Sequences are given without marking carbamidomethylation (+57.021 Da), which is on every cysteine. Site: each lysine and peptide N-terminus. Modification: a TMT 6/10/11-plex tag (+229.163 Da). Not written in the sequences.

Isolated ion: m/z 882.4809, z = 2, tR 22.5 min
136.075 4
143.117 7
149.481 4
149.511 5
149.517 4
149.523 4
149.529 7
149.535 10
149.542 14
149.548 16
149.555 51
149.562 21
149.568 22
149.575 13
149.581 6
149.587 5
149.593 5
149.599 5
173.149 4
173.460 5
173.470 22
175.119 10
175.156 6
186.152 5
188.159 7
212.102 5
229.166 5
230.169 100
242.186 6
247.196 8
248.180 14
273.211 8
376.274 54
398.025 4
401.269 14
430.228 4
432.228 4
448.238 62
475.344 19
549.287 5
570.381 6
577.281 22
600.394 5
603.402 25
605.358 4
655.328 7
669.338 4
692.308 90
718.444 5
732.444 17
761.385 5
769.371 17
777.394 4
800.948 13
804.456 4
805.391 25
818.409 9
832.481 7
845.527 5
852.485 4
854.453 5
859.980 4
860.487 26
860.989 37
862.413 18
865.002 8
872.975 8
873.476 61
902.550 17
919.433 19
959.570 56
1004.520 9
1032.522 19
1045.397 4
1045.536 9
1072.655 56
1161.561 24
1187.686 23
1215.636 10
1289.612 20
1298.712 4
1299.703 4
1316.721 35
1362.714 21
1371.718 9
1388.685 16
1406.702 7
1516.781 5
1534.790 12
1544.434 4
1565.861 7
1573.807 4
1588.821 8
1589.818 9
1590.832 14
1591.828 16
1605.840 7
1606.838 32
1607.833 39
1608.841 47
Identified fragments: 376.274 = y1 +K; 475.344 = y2 +V; 603.402 = y3 +Q; 732.444 = y4 +E; 845.527 = y5 +L; 902.550 = y6 +G; 959.570 = y7 +G; 1072.655 = y8 +I; 1187.686 = y9 +D; 1316.721 = y10 +E; 448.238 = b1 +W(+31.99); 577.281 = b2 +E; 692.308 = b3 +D; 805.391 = b4 +I; 862.413 = b5 +G; 919.433 = b6 +G; 1032.522 = b7 +L; 1161.561 = b8 +E; 1289.612 = b9 +Q; 1388.685 = b10 +V; 1298.712 = y10-H2O; 1299.703 = y10-NH3; 549.287 = a2; 777.394 = a4; 1004.520 = a7; 873.476 = precursor-H2O++; 230.169 = tag ion
Peptide call: W(+31.99)EDIGGLEQVK - good, 90%
Mods: dioxidation on W1; Molecular formula: C73[13C]8H128N16[15N]2O25; Calculated mass: 1762.9507 Da; Mass error: -2.0 ppm; Matched intensity: 51%; Backbone bonds with an ion: 10 of 10; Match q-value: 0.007; Organism: Chaetomium thermophilum; Residues whose order the peaks leave open: none

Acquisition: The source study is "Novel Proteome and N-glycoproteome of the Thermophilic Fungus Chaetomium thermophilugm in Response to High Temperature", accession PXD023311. Source organism: Thermochaetoides thermophila. Conditions of this sample: strain: CGMCC 3.17990; material: mycelium; medium: CCM medium; time: 3 days growth; temperature: 30, 50 and 55 °C mixed in one TMT set; fraction: 10. Proteolysis: trypsin. The mass spectrometer used was Q Exactive Plus, with HCD as the fragmentation method.